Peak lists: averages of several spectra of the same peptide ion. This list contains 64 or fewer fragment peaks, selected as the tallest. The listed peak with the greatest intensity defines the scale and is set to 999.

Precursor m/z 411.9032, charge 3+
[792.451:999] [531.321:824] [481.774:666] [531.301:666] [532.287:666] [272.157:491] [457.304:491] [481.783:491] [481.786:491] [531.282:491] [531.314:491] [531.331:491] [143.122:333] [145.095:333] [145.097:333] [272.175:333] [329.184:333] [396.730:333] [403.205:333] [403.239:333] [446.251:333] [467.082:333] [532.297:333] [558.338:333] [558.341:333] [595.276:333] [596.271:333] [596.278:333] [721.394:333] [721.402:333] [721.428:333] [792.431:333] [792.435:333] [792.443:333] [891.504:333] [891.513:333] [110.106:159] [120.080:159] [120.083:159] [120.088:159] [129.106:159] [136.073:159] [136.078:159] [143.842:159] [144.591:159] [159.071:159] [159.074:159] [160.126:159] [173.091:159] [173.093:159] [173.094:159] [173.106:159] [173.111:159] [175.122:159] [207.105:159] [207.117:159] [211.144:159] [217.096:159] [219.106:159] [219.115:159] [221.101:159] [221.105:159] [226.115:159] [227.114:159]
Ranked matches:
* TAVAVAYTKPGR (very strong)
PTMs: none
Formula: C55H92N16O16
Bonds covered: 9 of 11
Matched peaks: 136.078 (Y immonium), 145.097 (a2), 173.093 (b2), 175.122 (y1), 272.157 (b3), 329.184 (y3), 396.730 (y7^2), 446.251 (y8^2), 457.304 (y4), 481.774 (y9^2), 531.314 (y10^2), 558.338 (y5), 721.402 (y6), 792.435 (y7), 891.504 (y8)

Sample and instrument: The sample was sourced from Zea mays. Fragmentation = CID.